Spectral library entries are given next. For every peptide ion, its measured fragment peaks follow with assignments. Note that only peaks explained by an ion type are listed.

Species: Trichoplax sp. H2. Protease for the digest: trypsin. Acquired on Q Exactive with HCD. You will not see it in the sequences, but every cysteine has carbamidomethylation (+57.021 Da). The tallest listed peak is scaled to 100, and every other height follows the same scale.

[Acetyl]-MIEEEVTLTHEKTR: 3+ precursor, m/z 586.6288
146.063 39 a1
173.128 45 internal-VT-CO
174.058 22 b1
175.119 47 y1
187.144 18 internal-TL-CO
201.123 35 internal-VT
215.139 71 internal-TL
241.081 36 internal-EE-H2O
243.133 89 internal-IE
259.092 44 internal-EE
287.142 43 b2
388.135 18 internal-EEE
404.260 23 y3
442.752 17 y7²⁺
493.276 59 y8²⁺
533.306 28 y4
542.808 34 y9²⁺
607.328 25 y10²⁺
662.847 31 y11-H2O²⁺
670.361 47 y5
671.851 86 y11²⁺
727.367 35 y12-H2O²⁺
727.873 39 y12-H2O²⁺ isotope
736.371 100 y12²⁺
771.406 69 y6
792.913 20 y13²⁺
793.417 23 y13²⁺ isotope
884.493 32 y7
985.540 54 y8
1084.605 16 y9
ID confidence: 99%

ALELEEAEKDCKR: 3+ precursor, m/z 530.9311
157.133 100 a2
175.119 34 y1
185.129 31 b2
573.764 17 y9-H2O²⁺
578.277 7 y4
582.763 7 y9²⁺
639.314 18 y10²⁺
639.809 20 y10²⁺ isotope
694.825 9 y11-H2O²⁺
695.327 19 y11-NH3²⁺
703.829 31 y11²⁺
706.371 7 y5
835.402 8 y6
ID confidence: 99%

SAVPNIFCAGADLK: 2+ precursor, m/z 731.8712
120.081 29 imm. F
129.102 35 y1-H2O
130.086 29 y1-NH3
131.081 13 a2
143.118 9 internal-AV-CO
147.113 17 y1
159.076 62 b2
171.113 12 internal-AV
197.129 9 internal-VP
212.102 100 internal-PN
228.132 9 internal-NI
258.143 9 b3
260.197 27 y2
325.186 39 internal-PNI
603.303 88 y11²⁺
644.334 12 y12-NH3²⁺
734.348 41 y7
881.419 70 y8
994.498 17 y9
1108.534 32 y10
1205.591 61 y11
ID confidence: 99%

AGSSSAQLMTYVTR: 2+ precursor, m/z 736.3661
129.066 14 b2
175.118 50 y1
216.097 10 b3
276.165 17 y2
538.295 11 y4
589.247 10 b7
639.338 49 y5
770.381 100 y6
883.459 60 y7
1011.515 60 y8
1082.567 21 y9
1169.588 19 y10
ID confidence: 99%

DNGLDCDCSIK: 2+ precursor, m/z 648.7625
129.102 100 y1-H2O
130.086 32 y1-NH3
147.112 51 y1
230.077 55 b2
287.098 54 b3
782.319 36 y6
897.346 90 y7
1067.449 40 y9
ID confidence: 99%